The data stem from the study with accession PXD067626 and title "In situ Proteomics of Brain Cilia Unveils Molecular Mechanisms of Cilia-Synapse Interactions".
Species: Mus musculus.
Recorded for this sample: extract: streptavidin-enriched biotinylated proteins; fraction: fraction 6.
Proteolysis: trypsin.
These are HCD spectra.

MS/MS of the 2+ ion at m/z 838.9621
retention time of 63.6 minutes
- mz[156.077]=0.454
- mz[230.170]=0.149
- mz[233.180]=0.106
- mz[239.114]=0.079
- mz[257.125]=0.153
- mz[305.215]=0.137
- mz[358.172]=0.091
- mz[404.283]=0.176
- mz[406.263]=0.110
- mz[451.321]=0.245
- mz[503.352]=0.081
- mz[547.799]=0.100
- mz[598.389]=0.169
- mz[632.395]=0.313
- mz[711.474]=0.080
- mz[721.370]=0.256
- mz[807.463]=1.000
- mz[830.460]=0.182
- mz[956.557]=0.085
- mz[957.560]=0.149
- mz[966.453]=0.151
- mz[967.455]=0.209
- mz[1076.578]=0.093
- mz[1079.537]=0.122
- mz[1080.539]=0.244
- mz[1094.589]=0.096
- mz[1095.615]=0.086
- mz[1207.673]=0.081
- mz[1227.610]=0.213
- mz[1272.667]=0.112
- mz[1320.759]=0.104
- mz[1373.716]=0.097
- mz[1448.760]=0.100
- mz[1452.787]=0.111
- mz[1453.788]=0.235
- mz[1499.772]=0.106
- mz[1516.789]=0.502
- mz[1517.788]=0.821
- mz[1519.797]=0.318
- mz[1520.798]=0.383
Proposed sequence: [TMTpro]-TAEDMNLFK[TMTpro] (prob. 99%)
Modifications: a TMTpro tag on the N-terminus and a TMTpro tag on K9; Mass error: -0.2 ppm; Share of listed intensity explained: 16%; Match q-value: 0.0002; Protein: Acyl-CoA 6-desaturase (Fads2, Q9Z0R9); Residues: 119-127
Annotation:
305.22 cleaved tag
406.26 b1
451.32 y1
598.39 y2
711.47 y3
721.37 b4
956.56 y5
966.45 b6
1079.54 b7